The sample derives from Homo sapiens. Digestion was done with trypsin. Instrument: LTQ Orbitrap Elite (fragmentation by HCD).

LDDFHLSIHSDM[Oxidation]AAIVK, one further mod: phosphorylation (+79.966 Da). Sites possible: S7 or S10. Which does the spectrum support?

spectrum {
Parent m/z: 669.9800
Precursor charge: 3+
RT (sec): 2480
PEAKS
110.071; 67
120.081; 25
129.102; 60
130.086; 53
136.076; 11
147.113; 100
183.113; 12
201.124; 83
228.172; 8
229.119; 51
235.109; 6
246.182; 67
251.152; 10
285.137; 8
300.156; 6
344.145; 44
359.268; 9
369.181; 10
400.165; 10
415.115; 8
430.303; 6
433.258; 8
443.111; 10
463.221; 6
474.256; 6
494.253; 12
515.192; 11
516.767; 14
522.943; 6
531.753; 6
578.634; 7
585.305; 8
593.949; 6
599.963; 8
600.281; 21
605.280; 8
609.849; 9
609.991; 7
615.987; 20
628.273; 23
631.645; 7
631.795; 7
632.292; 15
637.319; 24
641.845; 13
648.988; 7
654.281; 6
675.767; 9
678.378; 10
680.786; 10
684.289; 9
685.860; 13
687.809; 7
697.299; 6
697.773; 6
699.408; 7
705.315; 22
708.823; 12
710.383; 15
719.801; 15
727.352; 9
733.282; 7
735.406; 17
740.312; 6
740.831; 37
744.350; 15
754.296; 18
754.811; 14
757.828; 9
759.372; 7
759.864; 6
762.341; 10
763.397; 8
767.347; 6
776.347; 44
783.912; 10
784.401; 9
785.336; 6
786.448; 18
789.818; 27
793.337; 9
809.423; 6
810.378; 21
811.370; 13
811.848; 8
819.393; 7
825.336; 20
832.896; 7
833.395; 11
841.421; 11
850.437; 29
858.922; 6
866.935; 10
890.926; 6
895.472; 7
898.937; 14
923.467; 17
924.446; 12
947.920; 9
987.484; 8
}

Assigned site S7: LDDFHLS[Phospho]IHSDM[Oxidation]AAIVK. With the modification on S7 there is a fit to y9++ at 494.253, y8 at 850.437 and y9 at 987.484; with it on S10 there is not.

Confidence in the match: confident
Fragment ions:
| m/z | ion |
|---|---|
| 147.113 | y1 |
| 246.182 | y2 |
| 359.268 | y3 |
| 430.303 | y4 |
| 763.397 | y7 |
| 850.437 | y8 |
| 987.484 | y9 |
| 494.253 | y9++ |
| 759.372 | y13++ |
| 832.896 | y14++ |
| 947.920 | y16++ |
| 229.119 | b2 |
| 344.145 | b3 |
| 628.273 | b5 |
| 680.786 | b11++ |
| 754.296 | b12++ |
| 789.818 | b13++ |
| 825.336 | b14++ |
| 129.102 | y1-H2O |
| 130.086 | y1-NH3 |
| 228.172 | y2-H2O |
| 699.408 | y7-CH4SO |
| 833.395 | y8-NH3 |
| 585.305 | y11-H3PO4++ |
| 641.845 | y12-H3PO4++ |
| 710.383 | y13-H3PO4++ |
| 783.912 | y14-H3PO4++ |
| 841.421 | y15-H3PO4++ |
| 898.937 | y16-H3PO4++ |
| 810.378 | b7-H3PO4 |
| 923.467 | b8-H3PO4 |
| 631.795 | b11-H3PO4++ |
| 705.315 | b12-H3PO4++ |
| 740.831 | b13-H3PO4++ |
| 776.347 | b14-H3PO4++ |
| 201.124 | a2 |
| 600.281 | a5 |
| 637.319 | precursor-H3PO4+++ |
| 251.152 | int HL |
| 285.137 | int FH |
| 400.165 | int DFH |
| 515.192 | int DDFH |
| 110.071 | Imm-H |
| 120.081 | Imm-F |